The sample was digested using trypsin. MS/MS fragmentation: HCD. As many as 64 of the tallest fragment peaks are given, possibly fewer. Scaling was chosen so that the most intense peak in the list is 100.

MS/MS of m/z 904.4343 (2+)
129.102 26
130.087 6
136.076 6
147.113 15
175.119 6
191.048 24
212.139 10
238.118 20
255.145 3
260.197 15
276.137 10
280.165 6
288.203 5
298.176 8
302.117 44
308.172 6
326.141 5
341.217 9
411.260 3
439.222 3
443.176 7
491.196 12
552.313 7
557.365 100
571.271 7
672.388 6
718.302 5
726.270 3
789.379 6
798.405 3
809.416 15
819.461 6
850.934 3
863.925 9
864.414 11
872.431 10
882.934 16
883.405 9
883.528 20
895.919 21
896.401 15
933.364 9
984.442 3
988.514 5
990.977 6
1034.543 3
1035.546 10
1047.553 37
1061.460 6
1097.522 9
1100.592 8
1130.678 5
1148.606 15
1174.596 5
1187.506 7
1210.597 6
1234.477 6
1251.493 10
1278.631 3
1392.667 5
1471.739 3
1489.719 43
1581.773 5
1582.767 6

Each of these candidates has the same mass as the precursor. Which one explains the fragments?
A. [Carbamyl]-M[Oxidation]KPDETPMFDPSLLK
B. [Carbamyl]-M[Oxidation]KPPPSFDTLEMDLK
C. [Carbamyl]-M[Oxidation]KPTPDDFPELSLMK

(A)
Ion matches (b and y): 13 for A, 6 for B and 5 for C.

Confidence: very strong, 99%
Interpreted peaks:
y5: 557.365
b2-NH3: 302.117
y13: 1489.719
y9: 1047.553
y1-H2O: 129.102
b1: 191.048
prec-NH3++: 895.919
y10: 1148.606
y2: 260.197
y1: 147.113
y14++: 809.416
internal PMFD: 491.196
b10: 1251.493
prec-CH4SO++: 872.431
internal PSL: 298.176
b10-CH4SO: 1187.506
internal PDET: 443.176
internal PSL-H2O: 280.165
y6: 672.388
y1-NH3: 130.087
y7: 819.461
b10-NH3: 1234.477
y12: 1392.667
b12++: 718.302
b2-CH4SO: 255.145
internal PSLL: 411.260